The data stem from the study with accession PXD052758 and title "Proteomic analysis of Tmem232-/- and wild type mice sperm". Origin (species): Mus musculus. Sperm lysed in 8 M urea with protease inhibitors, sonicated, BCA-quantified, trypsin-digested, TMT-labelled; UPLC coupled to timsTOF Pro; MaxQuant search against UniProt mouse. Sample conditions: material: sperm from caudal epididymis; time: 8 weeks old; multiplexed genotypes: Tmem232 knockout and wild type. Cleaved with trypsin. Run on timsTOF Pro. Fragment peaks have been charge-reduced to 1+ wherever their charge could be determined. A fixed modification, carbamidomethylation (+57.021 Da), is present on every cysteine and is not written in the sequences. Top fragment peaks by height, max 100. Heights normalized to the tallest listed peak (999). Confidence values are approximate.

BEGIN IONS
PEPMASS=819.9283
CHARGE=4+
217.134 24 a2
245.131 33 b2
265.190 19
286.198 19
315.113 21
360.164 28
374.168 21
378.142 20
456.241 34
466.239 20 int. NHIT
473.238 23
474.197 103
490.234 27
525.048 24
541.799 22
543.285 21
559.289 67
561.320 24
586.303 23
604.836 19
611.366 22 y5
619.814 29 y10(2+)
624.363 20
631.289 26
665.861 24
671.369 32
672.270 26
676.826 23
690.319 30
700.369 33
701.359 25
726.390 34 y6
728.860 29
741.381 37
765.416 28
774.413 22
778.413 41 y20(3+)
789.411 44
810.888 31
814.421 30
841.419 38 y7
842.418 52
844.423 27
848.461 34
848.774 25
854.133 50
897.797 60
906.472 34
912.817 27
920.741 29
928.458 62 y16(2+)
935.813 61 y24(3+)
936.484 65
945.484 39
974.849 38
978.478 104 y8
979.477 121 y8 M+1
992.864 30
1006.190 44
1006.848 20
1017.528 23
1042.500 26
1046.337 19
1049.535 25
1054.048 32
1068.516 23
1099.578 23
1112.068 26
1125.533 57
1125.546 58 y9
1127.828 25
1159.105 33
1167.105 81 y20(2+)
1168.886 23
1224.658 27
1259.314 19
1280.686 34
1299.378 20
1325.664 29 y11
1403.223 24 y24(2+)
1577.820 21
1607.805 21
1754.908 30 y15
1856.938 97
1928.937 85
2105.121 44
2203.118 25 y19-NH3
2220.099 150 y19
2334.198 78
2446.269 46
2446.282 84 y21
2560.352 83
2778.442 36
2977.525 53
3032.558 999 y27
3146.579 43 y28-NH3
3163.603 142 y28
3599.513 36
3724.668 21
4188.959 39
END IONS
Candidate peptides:
1) LMGGLDMLILNHITQTSLSLFHDDIHSVR - almost certain
Cleavages seen: 15 of 28; From protein: 11-beta-hydroxysteroid dehydrogenase 1 (Hsd11b1, P50172); Position in protein: 109-137; Organism: Mus musculus; Neutral mass: 3275.684 Da